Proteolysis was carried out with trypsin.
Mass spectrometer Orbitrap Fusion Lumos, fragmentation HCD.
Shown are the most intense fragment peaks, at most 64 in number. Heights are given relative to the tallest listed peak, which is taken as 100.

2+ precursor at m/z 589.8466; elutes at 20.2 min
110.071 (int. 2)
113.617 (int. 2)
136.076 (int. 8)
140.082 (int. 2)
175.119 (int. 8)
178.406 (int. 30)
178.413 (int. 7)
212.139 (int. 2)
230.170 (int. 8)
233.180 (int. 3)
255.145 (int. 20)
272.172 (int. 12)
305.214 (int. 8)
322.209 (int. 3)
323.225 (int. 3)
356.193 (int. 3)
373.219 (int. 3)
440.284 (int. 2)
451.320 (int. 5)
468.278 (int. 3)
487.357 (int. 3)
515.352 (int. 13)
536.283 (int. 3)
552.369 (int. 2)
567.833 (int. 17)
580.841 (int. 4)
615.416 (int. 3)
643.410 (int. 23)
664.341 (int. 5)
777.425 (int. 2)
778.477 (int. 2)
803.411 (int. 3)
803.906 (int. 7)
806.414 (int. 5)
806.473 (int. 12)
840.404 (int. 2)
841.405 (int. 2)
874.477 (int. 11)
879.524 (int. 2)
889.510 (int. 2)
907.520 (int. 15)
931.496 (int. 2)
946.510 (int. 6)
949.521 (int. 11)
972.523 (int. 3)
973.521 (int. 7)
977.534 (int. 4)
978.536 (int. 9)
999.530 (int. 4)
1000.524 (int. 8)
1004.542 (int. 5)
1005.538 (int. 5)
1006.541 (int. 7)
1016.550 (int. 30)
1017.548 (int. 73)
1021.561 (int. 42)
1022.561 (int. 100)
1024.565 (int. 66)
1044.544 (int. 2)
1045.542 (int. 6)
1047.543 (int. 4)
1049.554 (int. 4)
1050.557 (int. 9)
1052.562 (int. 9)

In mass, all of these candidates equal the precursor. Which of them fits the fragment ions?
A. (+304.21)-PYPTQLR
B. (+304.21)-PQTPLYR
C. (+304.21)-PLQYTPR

The answer is C.

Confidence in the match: firm, 99%
Peak annotations:
643.41: b3
255.15: y2-NH3
907.52: b5
515.35: b2
272.17: y2
806.47: b4
136.08: Y immonium
175.12: y1
305.21: intact tag
664.34: y5
580.84: precursor-H2O++
373.22: y3
536.28: y4
487.36: a2
615.42: a3
356.19: y3-NH3
879.52: a5
889.51: b5-H2O
778.48: a4
777.43: y6